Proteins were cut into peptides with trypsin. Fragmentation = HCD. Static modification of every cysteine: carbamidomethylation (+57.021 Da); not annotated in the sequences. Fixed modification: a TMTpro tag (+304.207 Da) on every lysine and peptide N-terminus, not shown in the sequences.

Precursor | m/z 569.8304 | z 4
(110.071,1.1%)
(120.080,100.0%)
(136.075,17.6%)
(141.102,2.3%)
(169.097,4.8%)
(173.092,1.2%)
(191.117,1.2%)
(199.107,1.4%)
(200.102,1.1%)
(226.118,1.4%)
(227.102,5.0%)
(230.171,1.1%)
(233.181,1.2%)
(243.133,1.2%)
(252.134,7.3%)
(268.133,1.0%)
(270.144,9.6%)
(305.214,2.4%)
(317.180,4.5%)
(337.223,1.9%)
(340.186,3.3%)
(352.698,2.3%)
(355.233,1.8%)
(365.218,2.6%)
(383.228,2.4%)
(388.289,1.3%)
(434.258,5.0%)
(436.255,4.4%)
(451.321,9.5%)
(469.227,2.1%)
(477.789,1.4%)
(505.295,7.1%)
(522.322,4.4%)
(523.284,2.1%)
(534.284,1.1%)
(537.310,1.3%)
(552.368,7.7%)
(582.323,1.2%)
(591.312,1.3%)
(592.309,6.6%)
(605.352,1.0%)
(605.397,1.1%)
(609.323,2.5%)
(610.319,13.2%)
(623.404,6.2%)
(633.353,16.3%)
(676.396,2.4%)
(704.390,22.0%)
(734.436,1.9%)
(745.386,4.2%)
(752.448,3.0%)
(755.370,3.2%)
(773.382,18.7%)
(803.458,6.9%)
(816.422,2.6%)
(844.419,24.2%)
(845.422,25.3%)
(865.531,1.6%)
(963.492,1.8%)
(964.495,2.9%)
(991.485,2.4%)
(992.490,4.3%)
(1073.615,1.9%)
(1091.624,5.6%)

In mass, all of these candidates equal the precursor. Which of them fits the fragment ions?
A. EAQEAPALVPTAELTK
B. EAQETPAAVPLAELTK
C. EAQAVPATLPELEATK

Candidate C.

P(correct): 99%
Ions assigned: 252.134 (internal PAT-H2O), 270.144 (internal PAT), 305.214 (cleaved tag), 340.186 (internal LPE), 383.228 (internal PATL), 434.258 (b1), 451.321 (y1), 469.227 (internal PELE), 505.295 (b2), 537.310 (y7-H2O²⁺), 552.368 (y2), 605.352 (a3), 605.397 (y3-H2O), 609.323 (internal PATLPE), 623.404 (y3), 633.353 (b3), 676.396 (a4), 704.390 (b4), 734.436 (y4-H2O), 752.448 (y4), 803.458 (b5), 865.531 (y5), 1073.615 (y7-H2O), 1091.624 (y7)